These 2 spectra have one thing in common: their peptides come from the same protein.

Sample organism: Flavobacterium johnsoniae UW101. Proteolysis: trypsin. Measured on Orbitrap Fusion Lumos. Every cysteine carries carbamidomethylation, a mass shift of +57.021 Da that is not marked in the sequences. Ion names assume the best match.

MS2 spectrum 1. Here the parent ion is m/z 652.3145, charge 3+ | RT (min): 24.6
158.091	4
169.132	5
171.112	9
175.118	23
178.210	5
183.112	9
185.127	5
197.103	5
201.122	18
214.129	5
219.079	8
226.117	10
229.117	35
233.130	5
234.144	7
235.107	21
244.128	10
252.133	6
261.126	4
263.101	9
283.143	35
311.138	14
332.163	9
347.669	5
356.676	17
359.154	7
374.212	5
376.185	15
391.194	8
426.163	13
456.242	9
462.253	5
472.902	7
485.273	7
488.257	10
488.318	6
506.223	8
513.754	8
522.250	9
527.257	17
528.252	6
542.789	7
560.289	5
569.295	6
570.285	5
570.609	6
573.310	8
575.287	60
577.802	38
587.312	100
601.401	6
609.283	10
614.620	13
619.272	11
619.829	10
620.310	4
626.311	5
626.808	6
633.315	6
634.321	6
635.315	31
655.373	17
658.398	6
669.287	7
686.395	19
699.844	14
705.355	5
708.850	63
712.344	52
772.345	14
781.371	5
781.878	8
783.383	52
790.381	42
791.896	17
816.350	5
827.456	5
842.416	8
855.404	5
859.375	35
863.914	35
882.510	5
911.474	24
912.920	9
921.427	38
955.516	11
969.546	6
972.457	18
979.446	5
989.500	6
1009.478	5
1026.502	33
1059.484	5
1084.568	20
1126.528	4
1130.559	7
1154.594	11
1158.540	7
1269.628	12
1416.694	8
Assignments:
  175.118 y1
  374.212 y3
  488.257 y4
  575.287 y5
  712.344 y6
  356.676 y6²⁺
  783.383 y7
  911.474 y8
  456.242 y8²⁺
  1026.502 y9
  513.754 y9²⁺
  1154.594 y10
  577.802 y10²⁺
  1269.628 y11
  635.315 y11²⁺
  1416.694 y12
  708.850 y12²⁺
  790.381 y13²⁺
  527.257 y13³⁺
  863.914 y14²⁺
  921.427 y15²⁺
  614.620 y15³⁺
  229.117 b2
  376.185 b3
  855.404 b14²⁺
  158.091 y1-NH3
  347.669 y6-H2O²⁺
  1009.478 y9-NH3
  626.311 y11-H2O²⁺
  626.808 y11-NH3²⁺
  699.844 y12-H2O²⁺
  781.371 y13-H2O²⁺
  912.920 y15-NH3²⁺
  201.122 a2
  235.107 int DF-CO
  244.128 int DK
  263.101 int DF
  283.143 int FY-CO
  311.138 int FY
  359.154 int DKD
  391.194 int FDK
  426.163 int DFY
  506.223 int FDKD
  781.878 y13-H2O²⁺+i
Match: IDFYFDKDKAHSNQAR, confident
Likely also present: IAM(+15.99)LSYSSGSSGK (2+), giving b2 185.127, b3 332.163, y6 522.250, y7 609.283, y8 772.345, y9 859.375, y10 972.457

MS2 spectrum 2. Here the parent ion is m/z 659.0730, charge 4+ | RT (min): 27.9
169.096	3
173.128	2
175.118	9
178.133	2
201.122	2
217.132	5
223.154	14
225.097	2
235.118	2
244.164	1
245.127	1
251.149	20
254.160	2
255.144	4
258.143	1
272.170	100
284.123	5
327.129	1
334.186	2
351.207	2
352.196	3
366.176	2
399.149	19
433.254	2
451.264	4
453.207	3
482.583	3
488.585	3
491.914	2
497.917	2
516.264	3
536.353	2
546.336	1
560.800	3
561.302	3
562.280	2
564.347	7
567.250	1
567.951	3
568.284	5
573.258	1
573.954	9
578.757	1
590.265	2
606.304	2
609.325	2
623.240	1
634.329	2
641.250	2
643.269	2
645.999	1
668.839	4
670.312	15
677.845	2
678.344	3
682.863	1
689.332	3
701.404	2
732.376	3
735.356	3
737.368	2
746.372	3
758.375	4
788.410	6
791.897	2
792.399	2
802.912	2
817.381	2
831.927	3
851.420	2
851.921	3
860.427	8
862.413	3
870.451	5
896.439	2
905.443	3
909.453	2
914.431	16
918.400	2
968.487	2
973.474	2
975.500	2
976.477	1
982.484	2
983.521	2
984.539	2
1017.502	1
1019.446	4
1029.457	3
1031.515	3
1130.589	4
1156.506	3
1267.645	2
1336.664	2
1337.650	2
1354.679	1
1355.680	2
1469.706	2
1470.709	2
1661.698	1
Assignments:
  175.118 y1
  272.170 y2
  573.258 y5
  670.312 y6
  817.381 y7
  914.431 y8
  1029.457 y9
  251.149 b2
  352.196 b3
  451.264 b4
  564.347 b5
  701.404 b6
  351.207 b6²⁺
  1031.515 b9
  516.264 b9²⁺
  1130.589 b10
  1267.645 b11
  634.329 b11²⁺
  1354.679 b12
  677.845 b12²⁺
  746.372 b13²⁺
  497.917 b13³⁺
  802.912 b14²⁺
  860.427 b15²⁺
  573.954 b15³⁺
  606.304 b16³⁺
  982.484 b17²⁺
  254.160 y2-H2O
  255.144 y2-NH3
  334.186 b3-H2O
  433.254 b4-H2O
  217.132 b4-H2O²⁺
  546.336 b5-H2O
  1336.664 b12-H2O
  1337.650 b12-NH3
  668.839 b12-H2O²⁺
  737.368 b13-H2O²⁺
  851.420 b15-H2O²⁺
  851.921 b15-NH3²⁺
  973.474 b17-H2O²⁺
  223.154 a2
  536.353 a5
  169.096 int PA
  173.128 int TV-CO
  201.122 int TV
  225.097 int HS
  245.127 int PF
  284.123 int PAD
  366.176 int HID
  399.149 int PADD
  453.207 int SHID
  643.269 int PFPADD
  678.344 b12²⁺+i
  1355.680 b12+i
Match: HLTVLHTNDVHSHIDPFPADDPR, confident

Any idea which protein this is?
Metallophosphoesterase (Fjoh_3473, A5FE85).

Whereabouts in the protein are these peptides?
HLTVLHTNDVHSHIDPFPADDPR (33-55), IDFYFDKDKAHSNQAR (284-299).

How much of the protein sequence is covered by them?
Of the 303 residues in the protein, the peptides cover 39, or 13%.